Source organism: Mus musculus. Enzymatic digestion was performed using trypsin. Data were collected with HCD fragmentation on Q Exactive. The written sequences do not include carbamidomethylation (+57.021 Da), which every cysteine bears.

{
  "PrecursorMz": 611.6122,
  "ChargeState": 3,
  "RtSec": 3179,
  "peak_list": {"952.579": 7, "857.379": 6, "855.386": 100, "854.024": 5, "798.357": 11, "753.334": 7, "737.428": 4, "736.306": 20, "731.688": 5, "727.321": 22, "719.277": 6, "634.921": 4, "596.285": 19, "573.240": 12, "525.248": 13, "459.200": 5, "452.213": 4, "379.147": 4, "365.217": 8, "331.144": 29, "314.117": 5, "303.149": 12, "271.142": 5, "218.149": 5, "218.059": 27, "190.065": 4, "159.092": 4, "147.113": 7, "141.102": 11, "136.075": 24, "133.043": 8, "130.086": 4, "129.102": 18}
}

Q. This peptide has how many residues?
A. Residues: 15.

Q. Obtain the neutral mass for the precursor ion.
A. Taking the proton mass 1.00728 off the m/z and then multiplying by 3 gives 1831.815 Da.

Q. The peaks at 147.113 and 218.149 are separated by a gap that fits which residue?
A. gap=71.036; residue=alanine (A); residue mass=71.037

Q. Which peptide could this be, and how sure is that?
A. CGIQNYK[+114.0429]GAMACFAK
Conf.: secure

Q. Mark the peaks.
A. [(129.102, "y1-H2O+"), (130.086, "y1-NH3+"), (133.043, "a1+"), (136.075, "imm Y"), (147.113, "y1+"), (190.065, "a2+"), (218.059, "b2+"), (218.149, "y2+"), (303.149, "a3+"), (331.144, "b3+"), (365.217, "y3+"), (459.200, "b4+"), (525.248, "y4+"), (573.240, "b5+"), (596.285, "y5+"), (719.277, "b6-NH3+"), (727.321, "y6+"), (736.306, "b6+"), (798.357, "y7+"), (855.386, "y8+")]

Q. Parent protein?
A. Interferon induced protein with tetratricpeptide repeats 1B like 1 (Ifit1bl1, E9PXF7), residues 157 to 171.

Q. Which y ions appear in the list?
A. y1, y2, y3, y4, y5, y6, y7 and y8.

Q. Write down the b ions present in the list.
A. b2, b3, b4, b5 and b6.

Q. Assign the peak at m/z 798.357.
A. Ion y7+ is the peak at m/z 798.357: the last 7 residues (AMACFAK), charge 1+.